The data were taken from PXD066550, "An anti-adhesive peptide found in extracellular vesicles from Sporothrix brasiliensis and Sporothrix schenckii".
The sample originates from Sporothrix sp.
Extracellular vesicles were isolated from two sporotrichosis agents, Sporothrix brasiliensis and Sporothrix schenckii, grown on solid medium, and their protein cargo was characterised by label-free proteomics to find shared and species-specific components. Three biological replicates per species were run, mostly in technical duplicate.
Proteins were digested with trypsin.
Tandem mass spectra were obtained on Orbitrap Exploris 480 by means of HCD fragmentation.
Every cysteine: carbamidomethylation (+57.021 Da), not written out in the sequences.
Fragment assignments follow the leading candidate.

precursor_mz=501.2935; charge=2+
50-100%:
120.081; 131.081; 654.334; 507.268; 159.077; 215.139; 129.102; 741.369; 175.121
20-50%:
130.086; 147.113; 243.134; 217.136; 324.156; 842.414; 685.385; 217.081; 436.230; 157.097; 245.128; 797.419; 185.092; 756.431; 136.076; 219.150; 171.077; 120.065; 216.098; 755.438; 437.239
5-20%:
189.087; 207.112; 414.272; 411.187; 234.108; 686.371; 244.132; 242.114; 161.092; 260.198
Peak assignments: 120.081 (imm F), 129.102 (y1-H2O), 130.086 (y1-NH3), 147.113 (y1), 219.150 (a2), 755.438 (y7)
ID: VFSHTIVAK
Match confidence: 45%
Measured neutral mass: 1000.572 Da